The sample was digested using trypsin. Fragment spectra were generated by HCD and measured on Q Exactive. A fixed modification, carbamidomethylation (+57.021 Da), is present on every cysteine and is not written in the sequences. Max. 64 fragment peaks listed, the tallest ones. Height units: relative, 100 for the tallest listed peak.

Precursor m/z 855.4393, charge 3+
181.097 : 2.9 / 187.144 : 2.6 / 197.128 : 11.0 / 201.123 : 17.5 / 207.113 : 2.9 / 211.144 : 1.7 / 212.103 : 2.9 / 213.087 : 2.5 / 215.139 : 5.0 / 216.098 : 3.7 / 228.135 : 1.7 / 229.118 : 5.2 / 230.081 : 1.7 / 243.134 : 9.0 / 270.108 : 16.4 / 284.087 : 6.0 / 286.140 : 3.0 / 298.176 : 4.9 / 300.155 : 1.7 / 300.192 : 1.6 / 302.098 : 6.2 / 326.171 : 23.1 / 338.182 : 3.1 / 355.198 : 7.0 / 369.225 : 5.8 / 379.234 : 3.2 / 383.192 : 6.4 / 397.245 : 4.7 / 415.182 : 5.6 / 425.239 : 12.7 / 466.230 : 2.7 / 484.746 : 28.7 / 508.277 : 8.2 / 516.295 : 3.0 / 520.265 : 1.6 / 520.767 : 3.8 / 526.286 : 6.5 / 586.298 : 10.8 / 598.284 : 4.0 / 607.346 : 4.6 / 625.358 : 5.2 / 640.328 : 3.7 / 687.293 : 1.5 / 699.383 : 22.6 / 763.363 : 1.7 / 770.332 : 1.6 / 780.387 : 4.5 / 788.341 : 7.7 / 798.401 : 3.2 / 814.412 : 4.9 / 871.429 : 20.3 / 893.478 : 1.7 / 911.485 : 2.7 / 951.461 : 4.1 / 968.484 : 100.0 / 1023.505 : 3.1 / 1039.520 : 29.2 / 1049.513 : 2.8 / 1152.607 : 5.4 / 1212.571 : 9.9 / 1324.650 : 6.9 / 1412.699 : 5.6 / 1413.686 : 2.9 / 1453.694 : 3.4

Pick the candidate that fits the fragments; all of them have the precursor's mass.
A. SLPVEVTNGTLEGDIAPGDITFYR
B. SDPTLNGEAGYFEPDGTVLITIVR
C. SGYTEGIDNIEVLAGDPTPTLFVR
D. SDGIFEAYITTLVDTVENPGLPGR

A.

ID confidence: very strong, 99%
Peak assignments: 187.144 internal-TL-CO, 197.128 internal-PV, 201.123 b2, 211.144 internal-LP, 215.139 internal-TL, 216.098 internal-TN, 229.118 internal-VE, 243.134 internal-LE, 270.108 internal-PGD, 284.087 internal-EGD-H2O, 286.140 internal-GDI, 298.176 b3, 300.155 internal-LEG, 302.098 internal-EGD, 326.171 internal-PVE, 338.182 y2, 379.234 b4-H2O, 383.192 internal-PGDI, 397.245 b4, 415.182 internal-LEGD, 425.239 internal-PVEV, 484.746 y8 2+, 508.277 b5-H2O, 520.265 y9 2+, 526.286 b5, 586.298 y4, 607.346 b6-H2O, 625.358 b6, 640.328 internal-PVEVTN, 699.383 y5, 814.412 y6, 871.429 y7, 951.461 y8-NH3, 968.484 y8, 1039.520 y9, 1152.607 y10, 1324.650 y12, 1412.699 b14, 1453.694 y13